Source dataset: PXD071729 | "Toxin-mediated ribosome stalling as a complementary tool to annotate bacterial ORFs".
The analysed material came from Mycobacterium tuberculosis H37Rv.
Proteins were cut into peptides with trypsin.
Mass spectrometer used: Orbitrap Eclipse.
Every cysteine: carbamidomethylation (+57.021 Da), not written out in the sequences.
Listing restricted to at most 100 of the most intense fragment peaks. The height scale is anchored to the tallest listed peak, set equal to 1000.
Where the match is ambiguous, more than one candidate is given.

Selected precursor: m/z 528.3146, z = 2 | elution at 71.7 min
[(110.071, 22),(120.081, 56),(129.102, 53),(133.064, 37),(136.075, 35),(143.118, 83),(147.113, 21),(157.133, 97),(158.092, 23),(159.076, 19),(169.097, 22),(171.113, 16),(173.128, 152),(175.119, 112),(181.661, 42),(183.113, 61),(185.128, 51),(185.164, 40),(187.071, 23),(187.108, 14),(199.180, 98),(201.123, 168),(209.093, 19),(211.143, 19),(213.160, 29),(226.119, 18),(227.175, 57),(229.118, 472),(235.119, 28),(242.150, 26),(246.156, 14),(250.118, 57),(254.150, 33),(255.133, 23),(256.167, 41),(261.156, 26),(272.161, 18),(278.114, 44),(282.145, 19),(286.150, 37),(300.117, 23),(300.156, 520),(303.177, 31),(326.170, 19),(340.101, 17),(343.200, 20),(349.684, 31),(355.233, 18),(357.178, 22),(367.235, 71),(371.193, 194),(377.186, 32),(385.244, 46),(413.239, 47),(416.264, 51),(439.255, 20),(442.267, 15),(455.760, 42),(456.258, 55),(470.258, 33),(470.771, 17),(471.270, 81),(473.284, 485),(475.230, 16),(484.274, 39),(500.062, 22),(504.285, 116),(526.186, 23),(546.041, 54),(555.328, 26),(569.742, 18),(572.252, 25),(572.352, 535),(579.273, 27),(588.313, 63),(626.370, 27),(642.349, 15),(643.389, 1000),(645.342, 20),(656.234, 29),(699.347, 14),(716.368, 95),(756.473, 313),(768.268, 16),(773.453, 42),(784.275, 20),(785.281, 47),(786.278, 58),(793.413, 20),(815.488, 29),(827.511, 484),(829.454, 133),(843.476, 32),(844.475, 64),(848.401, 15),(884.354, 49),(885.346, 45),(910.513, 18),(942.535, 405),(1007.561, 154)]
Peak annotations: 175.119 (y1+); 303.177 (y2+); 416.264 (y3+); 473.284 (y4+); 572.352 (y5+); 643.389 (y6+); 756.473 (y7+); 827.511 (y8+); 942.535 (y9+); 229.118 (b2+); 300.156 (b3+); 413.239 (b4+); 484.274 (b5+); 158.092 (y1-NH3+); 286.150 (y2-NH3+); 456.258 (y4-NH3+); 555.328 (y5-NH3+); 282.145 (b3-H2O+); 201.123 (a2+); 272.161 (a3+); 385.244 (a4+); 143.118 (int(AV-CO)); 157.133 (int(AL-CO)); 159.076 (int(DA-CO)); 171.113 (int(AV)); 185.128 (int(AL)); 187.071 (int(DA)); 242.150 (int(LQ)); 256.167 (int(ALA)); 355.233 (int(ALAV)); 371.193 (int(DALA))
Top candidate: IDALAVGLQR [very strong]
Monoisotopic mass: 1054.6135 Da | Share of listed intensity explained: 66% | Protein match: Chromosome partition protein Smc (smc, P9WGF3) | Observed mass: 1054.615 Da | Stretches of unproven order: none